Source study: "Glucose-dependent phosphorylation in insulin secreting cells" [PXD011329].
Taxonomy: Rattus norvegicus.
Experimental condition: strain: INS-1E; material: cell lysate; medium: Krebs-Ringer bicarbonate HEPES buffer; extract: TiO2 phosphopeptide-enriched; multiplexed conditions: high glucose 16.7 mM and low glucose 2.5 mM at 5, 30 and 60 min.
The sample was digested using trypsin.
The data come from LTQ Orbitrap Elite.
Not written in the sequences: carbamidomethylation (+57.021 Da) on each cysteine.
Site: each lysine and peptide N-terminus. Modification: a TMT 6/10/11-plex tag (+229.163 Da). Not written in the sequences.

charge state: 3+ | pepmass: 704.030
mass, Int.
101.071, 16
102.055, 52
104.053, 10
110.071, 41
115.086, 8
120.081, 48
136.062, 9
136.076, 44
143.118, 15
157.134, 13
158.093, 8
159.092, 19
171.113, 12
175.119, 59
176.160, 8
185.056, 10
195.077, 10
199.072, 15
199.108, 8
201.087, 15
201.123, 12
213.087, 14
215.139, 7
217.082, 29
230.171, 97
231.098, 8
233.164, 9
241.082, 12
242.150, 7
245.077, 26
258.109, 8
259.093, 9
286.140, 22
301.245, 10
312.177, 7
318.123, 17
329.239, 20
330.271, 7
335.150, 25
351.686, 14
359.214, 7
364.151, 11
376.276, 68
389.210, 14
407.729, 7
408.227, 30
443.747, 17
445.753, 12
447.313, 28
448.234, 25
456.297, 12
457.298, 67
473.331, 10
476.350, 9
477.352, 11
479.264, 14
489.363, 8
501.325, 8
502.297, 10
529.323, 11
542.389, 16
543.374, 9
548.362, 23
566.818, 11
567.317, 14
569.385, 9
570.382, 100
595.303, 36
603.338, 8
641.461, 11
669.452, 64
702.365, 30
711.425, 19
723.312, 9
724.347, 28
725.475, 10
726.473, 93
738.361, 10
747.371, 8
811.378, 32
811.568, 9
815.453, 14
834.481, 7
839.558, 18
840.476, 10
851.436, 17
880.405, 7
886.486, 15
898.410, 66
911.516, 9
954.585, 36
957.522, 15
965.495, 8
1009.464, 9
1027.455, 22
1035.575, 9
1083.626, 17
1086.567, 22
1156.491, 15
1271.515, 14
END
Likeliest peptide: VQLVGLDEESSEFICR [near certain, 99%]
Chemical formula: C88[13C]4H149N22[15N]O31S | Theoretical neutral mass: 2109.0615 Da | Bonds covered: 15 of 15 | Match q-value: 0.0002 | From protein: DDB1- and CUL4-associated factor 7 (Dcaf7, A6HJZ8) | Protein's organism: Rattus norvegicus | Measured neutral mass: 2109.068 Da
Fragment assignments:
* 101.071 = immonium Q
* 102.055 = immonium E
* 120.081 = immonium F
* 143.118 = internal GL-28
* 158.093 = y1-17
* 171.113 = internal GL
* 175.119 = y1
* 199.072 = internal ES-18
* 217.082 = internal ES
* 230.171 = intact tag
* 231.098 = internal EE-28
* 241.082 = internal EE-18
* 242.150 = internal QL
* 245.077 = internal DE
* 259.093 = internal EE
* 286.140 = internal GLD
* 301.245 = a1
* 318.123 = y2-17
* 329.239 = b1
* 335.150 = y2
* 364.151 = internal SEF
* 448.234 = y3
* 457.298 = b2
* 542.389 = a3
* 570.382 = b3
* 595.303 = y4
* 641.461 = a4
* 669.452 = b4
* 724.347 = y5
* 726.473 = b5
* 811.378 = y6
* 839.558 = b6
* 880.405 = y7-18
* 898.410 = y7
* 954.585 = b7
* 1027.455 = y8
* 1083.626 = b8
* 1156.491 = y9
* 1271.515 = y10